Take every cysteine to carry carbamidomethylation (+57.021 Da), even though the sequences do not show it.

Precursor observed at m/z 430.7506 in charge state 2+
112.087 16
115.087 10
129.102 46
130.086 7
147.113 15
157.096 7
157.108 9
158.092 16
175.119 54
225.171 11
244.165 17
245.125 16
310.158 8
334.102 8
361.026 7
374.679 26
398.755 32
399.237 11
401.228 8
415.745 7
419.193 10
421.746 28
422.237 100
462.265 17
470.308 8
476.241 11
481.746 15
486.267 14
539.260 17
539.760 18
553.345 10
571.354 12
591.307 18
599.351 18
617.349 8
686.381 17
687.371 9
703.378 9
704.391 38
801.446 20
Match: RLESISR [near certain, 98%]
Formula: C35H65N13O12 | Calculated mass: 859.4876 Da | Precursor mass error: -1.1 ppm | Share of listed intensity explained: 54% | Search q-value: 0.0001 | Residues whose order the peaks leave open: none
Annotation:
112.087 16 immonium R-NH3
115.087 10 n/a
129.102 46 n/a
130.086 7 n/a
147.113 15 n/a
157.096 7 n/a
157.108 9 y1-H2O
158.092 16 y1-NH3
175.119 54 y1
225.171 11 n/a
244.165 17 n/a
245.125 16 y2-NH3
310.158 8 n/a
334.102 8 n/a
361.026 7 n/a
374.679 26 n/a
398.755 32 n/a
399.237 11 b3
401.228 8 n/a
415.745 7 n/a
419.193 10 n/a
421.746 28 prec-H2O^2+
422.237 100 prec-NH3^2+
462.265 17 y4
470.308 8 n/a
476.241 11 n/a
481.746 15 n/a
486.267 14 b4
539.260 17 n/a
539.760 18 n/a
553.345 10 n/a
571.354 12 a5
591.307 18 y5
599.351 18 b5
617.349 8 n/a
686.381 17 b6
687.371 9 y6-NH3
703.378 9 n/a
704.391 38 y6
801.446 20 n/a

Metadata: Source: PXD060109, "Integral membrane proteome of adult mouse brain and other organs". The sample derives from Mus musculus. Sample details: genotype: wild type; material: spleen; extract: integral membrane fraction (carbonate-extracted); time: adult. Digestion enzyme: trypsin.